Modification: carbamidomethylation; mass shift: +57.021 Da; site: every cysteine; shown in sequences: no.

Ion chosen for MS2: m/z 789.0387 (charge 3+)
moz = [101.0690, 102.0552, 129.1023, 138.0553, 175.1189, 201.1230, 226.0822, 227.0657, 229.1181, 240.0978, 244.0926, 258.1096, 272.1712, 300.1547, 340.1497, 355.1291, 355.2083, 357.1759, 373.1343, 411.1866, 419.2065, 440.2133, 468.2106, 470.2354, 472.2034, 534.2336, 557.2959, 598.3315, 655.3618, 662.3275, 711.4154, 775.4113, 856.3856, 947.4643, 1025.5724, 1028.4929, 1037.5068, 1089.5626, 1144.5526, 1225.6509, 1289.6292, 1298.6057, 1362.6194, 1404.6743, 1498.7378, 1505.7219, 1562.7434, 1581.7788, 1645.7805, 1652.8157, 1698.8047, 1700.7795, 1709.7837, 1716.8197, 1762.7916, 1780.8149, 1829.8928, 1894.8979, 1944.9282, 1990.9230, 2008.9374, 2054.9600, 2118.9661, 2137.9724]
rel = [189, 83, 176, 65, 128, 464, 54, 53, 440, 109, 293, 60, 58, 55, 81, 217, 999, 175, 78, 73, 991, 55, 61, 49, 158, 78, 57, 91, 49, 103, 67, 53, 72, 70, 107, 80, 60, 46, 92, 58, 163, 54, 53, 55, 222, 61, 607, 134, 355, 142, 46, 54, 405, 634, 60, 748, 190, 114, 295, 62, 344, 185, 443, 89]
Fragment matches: 102.0552: immonium E, 175.1189: y1, 201.1230: a2, 229.1181: b2, 240.0978: int(EQ-H2O), 244.0926: int(QD), 258.1096: int(EQ), 300.1547: int(DLA), 340.1497: b3-NH3, 355.2083: y3-CH4SO, 357.1759: b3, 373.1343: int(EQD), 419.2065: y3, 470.2354: y4-CH4SO, 472.2034: b4, 534.2336: y4, 598.3315: y5-CH4SO, 662.3275: y5, 711.4154: y6-CH4SO, 775.4113: y6, 1025.5724: y9-CH4SO, 1089.5626: y9, 1225.6509: y11-CH4SO, 1404.6743: y12, 1498.7378: y14-CH4SO, 1505.7219: y13, 1562.7434: y14, 1645.7805: y15-CH4SO, 1709.7837: y15, 1716.8197: y16-CH4SO, 1762.7916: y16-H2O, 1780.8149: y16, 1829.8928: y17-CH4SO, 1944.9282: y18-CH4SO, 1990.9230: y18-H2O, 2008.9374: y18, 2118.9661: y19-H2O
Rank 1: VEQDLAM[+15.9949]GTDAEGEKIKDPM[+15.9949]R (0.99)
Modified residues: oxidation on M7 and oxidation on M20 | Formula: C96H161N27O38S2 | Calculated monoisotopic mass: 2364.0937 Da | Mass error: +0.2 ppm | Bond coverage: 14 of 20 | Protein match: Syntaxin-binding protein 1 (Stxbp1, O08599) | Observed mass: 2364.094 Da | Order not shown by the fragments: V1-E2, D10-E12, G13-K15, P19-M20

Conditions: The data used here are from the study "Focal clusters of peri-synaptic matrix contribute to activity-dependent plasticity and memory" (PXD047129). Sample from Mus musculus. Proteins were subjected to digestion with trypsin. The experiment used Q Exactive HF as its mass spectrometer.